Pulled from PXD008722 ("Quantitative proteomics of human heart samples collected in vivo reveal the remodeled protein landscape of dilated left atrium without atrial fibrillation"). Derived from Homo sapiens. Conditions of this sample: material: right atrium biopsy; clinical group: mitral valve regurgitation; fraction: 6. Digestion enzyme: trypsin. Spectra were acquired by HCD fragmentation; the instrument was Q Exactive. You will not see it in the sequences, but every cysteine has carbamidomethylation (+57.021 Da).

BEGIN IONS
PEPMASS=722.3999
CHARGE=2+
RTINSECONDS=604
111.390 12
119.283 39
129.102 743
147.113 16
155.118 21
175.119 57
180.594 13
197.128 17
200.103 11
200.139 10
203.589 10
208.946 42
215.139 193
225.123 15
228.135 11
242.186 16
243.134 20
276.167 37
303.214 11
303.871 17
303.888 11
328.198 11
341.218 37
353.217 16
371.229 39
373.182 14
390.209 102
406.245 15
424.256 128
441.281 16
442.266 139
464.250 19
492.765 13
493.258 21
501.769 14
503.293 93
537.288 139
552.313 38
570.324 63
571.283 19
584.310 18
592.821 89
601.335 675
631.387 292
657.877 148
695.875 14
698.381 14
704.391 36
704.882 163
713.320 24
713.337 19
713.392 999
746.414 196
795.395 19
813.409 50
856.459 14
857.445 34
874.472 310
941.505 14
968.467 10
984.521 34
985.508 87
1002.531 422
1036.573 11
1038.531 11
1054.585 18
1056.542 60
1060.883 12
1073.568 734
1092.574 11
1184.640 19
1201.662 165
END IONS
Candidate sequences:
#1 EIKAQQDKLNTR (confidence 99%)
Mods: none | Molecular formula: C60H106N20O21 | Mass error: +0.8 ppm | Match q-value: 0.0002 | Protein match: Spectrin beta chain, non-erythrocytic 1 (SPTBN1, Q01082) | Species: Homo sapiens | Precursor neutral mass: 1442.785 Da | Order taken from the database: none
Marked peaks: 175.119 y1, 200.103 int AQ, 200.139 int KA, 215.139 a2, 225.123 b2-H2O, 228.135 int LN, 242.186 int IK, 243.134 b2, 276.167 y2, 328.198 int KAQ, 353.217 b3-H2O, 371.229 b3, 373.182 y3-NH3, 390.209 y3, 424.256 b4-H2O, 441.281 int IKAQ, 442.266 b4, 492.765 y8-H2O++, 493.258 y8-NH3++, 501.769 y8++, 503.293 y4, 537.288 y9++, 552.313 b5-H2O, 570.324 b5, 592.821 y10-NH3++, 601.335 y10++, 631.387 y5, 657.877 y11++, 698.381 b6, 713.392 precursor-H2O++, 746.414 y6, 795.395 b7-H2O, 813.409 b7, 856.459 y7-H2O, 857.445 y7-NH3, 874.472 y7, 941.505 b8, 984.521 y8-H2O, 985.508 y8-NH3, 1002.531 y8, 1036.573 b9-H2O, 1054.585 b9, 1056.542 y9-NH3, 1073.568 y9, 1184.640 y10-NH3, 1201.662 y10